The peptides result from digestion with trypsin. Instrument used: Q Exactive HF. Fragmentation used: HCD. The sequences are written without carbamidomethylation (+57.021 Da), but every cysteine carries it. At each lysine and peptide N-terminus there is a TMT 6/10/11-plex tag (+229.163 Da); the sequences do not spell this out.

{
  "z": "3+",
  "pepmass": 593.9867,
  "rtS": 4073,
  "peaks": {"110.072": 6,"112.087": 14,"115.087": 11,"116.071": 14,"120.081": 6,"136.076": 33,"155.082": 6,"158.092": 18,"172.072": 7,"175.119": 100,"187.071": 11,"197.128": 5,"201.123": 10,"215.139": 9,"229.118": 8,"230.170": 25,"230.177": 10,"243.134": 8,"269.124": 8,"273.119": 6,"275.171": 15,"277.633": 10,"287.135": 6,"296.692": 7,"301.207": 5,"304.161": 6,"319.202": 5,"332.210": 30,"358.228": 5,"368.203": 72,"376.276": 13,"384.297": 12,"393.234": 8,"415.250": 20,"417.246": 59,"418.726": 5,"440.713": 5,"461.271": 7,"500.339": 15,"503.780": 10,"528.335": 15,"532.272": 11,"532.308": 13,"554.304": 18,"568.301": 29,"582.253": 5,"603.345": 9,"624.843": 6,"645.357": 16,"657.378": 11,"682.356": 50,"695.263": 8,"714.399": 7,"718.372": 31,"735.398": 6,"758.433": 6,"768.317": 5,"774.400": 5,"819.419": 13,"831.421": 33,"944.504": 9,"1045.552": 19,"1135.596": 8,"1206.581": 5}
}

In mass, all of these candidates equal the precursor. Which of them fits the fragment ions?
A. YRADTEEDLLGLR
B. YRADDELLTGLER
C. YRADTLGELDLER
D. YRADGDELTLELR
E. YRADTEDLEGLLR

Pick C, YRADTLGELDLER. Matched b and y ions: 9 for A, 9 for B, 19 for C, 8 for D and 8 for E.

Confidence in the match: almost certain
Identified fragments: 175.12 y1, 368.20 b4++, 417.25 y3, 682.36 b10++, 831.42 y7, 136.08 Y immonium, 718.37 b4-NH3, 568.30 b8++, 230.17 intact tag, 1045.55 y9, 158.09 y1-NH3, 645.36 y5, 275.17 b2++, 112.09 R-NH3 immonium, 532.31 b2-NH3, 819.42 b5-NH3, 187.07 int(AD), 532.27 y4, 503.78 b7++, 201.12 int(LD-CO), 603.35 b3-NH3, 215.14 int(TL), 944.50 y8, 243.13 int(EL), 229.12 int(LD), 393.23 b1, 1135.60 b8, 287.14 y2-NH3, 624.84 b9++, 735.40 b4, 304.16 y2, 197.13 int(TL-H2O), 418.73 b5++, 774.40 y6